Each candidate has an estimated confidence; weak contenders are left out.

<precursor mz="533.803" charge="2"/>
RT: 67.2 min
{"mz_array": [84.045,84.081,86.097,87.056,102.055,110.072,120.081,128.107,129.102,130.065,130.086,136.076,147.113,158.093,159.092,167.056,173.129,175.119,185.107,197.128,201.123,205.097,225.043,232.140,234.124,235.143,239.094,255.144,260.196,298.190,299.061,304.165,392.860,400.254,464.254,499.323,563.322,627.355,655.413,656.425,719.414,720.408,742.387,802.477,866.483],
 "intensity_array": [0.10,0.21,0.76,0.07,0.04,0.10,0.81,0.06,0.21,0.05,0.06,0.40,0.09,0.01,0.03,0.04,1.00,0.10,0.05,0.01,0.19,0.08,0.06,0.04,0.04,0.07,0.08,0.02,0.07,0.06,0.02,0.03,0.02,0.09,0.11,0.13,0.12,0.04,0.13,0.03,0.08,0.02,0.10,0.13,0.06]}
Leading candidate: SIFGVVGM[Oxidation]LK (high, 99%)
PTMs: oxidation on M8 | Calculated mass: 1065.5893 Da | Share of listed intensity explained: 73% | Precursor neutral mass: 1065.591 Da
Explained peaks: 84.081 Imm-K-NH3, 86.097 Imm-L/I, 120.081 Imm-F, 129.102 y1-H2O, 130.086 y1-NH3, 147.113 y1, 173.129 a2, 201.123 b2, 205.097 int(FG), 260.196 y2, 304.165 int(FGV), 400.254 y4-CH4SO, 464.254 y4, 499.323 y5-CH4SO, 563.322 y5, 655.413 y7-CH4SO, 719.414 y7, 802.477 y8-CH4SO, 866.483 y8

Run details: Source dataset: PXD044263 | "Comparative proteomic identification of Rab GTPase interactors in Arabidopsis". Biological source: Arabidopsis thaliana. The protease here was trypsin. Instrument used: Q Exactive.